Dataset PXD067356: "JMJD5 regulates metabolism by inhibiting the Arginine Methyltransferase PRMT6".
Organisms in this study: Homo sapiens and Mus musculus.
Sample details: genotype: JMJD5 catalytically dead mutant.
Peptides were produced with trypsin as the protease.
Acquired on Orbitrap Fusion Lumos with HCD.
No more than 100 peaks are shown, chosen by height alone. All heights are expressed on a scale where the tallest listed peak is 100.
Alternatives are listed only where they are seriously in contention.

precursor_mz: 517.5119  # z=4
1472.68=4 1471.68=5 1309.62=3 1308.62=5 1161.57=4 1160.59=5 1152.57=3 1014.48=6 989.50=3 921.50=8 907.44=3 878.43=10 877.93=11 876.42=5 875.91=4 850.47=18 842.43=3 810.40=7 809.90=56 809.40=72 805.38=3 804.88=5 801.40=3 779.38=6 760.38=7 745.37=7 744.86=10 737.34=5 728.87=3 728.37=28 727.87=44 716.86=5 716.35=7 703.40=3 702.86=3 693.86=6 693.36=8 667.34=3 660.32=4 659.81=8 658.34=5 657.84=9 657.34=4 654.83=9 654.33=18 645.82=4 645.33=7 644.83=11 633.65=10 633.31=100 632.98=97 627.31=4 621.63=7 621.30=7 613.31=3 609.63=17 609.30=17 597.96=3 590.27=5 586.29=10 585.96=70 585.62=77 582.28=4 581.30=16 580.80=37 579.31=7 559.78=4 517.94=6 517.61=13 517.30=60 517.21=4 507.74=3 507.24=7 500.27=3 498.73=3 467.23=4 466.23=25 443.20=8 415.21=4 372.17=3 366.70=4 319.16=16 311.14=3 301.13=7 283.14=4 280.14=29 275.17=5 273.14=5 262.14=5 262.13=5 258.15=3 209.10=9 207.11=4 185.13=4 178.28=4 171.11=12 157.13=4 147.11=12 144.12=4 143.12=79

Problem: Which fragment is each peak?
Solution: a2 143.12 | a2+i 144.12 | y1 147.11 | int LA-CO 157.13 | b2 171.11 | int LA 185.13 | int AH 209.10 | y2 262.14 | int HY-CO 273.14 | int AAH 280.14 | int YF-CO 283.14 | int HY 301.13 | int YF 311.14 | y3 319.16 | int AHY 372.17 | int AAHY 443.20 | y4 466.23 | y4+i 467.23 | y5 579.31 | b10^2 580.80 | b10^2+i 581.30 | int PRQPC 582.28 | y14^3 585.62 | y14^3+i 585.96 | y14^3+2i 586.29 | y15^3 609.30 | y15^3+i 609.63 | b6 613.31 | y16^3 632.98 | y16^3+i 633.31 | y16^3+2i 633.65 | b11^2 644.83 | b11^2+i 645.33 | y11-NH3^2 645.82 | y11^2 654.33 | y11^2+i 654.83 | b12^2 693.36 | b12^2+i 693.86 | y12^2 727.87 | y12^2+i 728.37 | y12^2+2i 728.87 | b13^2 744.86 | b13^2+i 745.37 | b7 760.38 | y7 779.38 | b14^2 801.40 | y13^2 809.40 | y13^2+i 809.90 | y13^2+2i 810.40 | y14^2 877.93 | y14^2+i 878.43 | b8 907.44

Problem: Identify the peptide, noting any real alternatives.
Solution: GLAAHYFFPRQPCIFGDK
P(correct): 99%

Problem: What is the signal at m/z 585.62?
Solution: m/z 585.62 represents y14^3, namely the last 14 residues (HYFFPRQPCIFGDK), charge 3+.